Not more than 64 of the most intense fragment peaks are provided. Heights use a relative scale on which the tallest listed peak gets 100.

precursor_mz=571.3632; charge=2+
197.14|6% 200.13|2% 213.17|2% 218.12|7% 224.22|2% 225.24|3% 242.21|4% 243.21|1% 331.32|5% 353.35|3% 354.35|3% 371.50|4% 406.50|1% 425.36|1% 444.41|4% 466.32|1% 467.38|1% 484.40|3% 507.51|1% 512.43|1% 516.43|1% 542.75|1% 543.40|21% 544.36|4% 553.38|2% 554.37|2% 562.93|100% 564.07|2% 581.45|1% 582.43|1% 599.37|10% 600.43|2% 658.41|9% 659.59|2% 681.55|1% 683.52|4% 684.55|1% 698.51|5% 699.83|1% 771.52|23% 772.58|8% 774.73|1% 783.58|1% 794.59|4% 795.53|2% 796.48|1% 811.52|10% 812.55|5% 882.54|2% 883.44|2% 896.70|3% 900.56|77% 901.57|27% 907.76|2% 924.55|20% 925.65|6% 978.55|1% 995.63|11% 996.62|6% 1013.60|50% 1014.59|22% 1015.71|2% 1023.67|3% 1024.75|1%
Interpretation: KIELDVLIAK
Reliability: secure
PTMs: none | Chemical formula: C53H96N12O15 | Calculated mass: 1140.7118 Da | Mass error: +0.0 ppm | Intensity explained: 67% | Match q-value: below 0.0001 | Neutral mass: 1140.712 Da | Order taken from the database: none
Annotation:
218.12,y2
225.24,b2-NH3
242.21,b2
331.32,y3
353.35,b3-H2O
444.41,y4
484.40,b4
543.40,y5
544.36,y5 13C
599.37,b5
600.43,b5 13C
658.41,y6
659.59,y6 13C
698.51,b6
771.52,y7
772.58,y7 13C
794.59,b7-NH3
795.53,b7-NH3 13C
811.52,b7
812.55,b7 13C
882.54,y8-H2O
900.56,y8
901.57,y8 13C
924.55,b8
925.65,b8 13C
995.63,b9
1013.60,y9
1014.59,y9 13C

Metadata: Species in the dataset: Bathymodiolus thermophilus and Bathymodiolus azoricus. Sample conditions: material: gill tissue. Digested with trypsin. The fragment scans are low resolution (about ±0.5 m/z).